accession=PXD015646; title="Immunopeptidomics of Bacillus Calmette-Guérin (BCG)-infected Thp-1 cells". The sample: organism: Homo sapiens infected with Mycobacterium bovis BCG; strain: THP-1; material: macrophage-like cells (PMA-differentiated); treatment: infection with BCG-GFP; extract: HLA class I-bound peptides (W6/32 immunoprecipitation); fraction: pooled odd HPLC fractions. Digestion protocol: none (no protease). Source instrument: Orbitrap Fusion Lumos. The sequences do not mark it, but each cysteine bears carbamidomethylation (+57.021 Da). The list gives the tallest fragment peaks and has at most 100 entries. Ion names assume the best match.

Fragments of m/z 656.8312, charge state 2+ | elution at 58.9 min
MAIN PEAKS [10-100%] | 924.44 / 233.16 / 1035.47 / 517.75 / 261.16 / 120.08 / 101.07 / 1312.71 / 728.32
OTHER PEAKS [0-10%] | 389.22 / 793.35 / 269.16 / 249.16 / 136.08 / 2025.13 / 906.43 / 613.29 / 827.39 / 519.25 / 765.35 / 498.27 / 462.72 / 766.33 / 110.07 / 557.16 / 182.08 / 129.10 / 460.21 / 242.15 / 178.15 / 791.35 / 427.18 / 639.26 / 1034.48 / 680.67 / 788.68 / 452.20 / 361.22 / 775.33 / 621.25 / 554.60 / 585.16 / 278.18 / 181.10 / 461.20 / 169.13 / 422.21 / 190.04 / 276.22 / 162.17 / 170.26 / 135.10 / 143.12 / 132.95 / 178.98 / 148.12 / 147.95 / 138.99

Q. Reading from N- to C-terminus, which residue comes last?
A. L/I, that is, leucine or isoleucine.

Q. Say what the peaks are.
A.
101.07 imm Q
110.07 imm H
120.08 imm F
233.16 a2
242.15 int LQ
261.16 b2
269.16 y2
361.22 a3
389.22 b3
427.18 int PVDD
462.72 y8 2+
498.27 y4
517.75 y9-H2O 2+
613.29 y5
728.32 y6
827.39 y7
906.43 y8-H2O
924.44 y8
1034.48 y9-H2O
1035.47 y9-NH3

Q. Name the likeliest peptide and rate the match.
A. FLQPVDDTQHL, very strong

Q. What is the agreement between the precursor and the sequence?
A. Theoretical m/z 656.8302; mass error +1.5 ppm.

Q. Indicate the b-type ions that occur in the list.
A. b2 and b3.

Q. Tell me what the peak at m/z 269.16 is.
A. m/z 269.16 = y2; the last 2 residues (HL), charge 1+.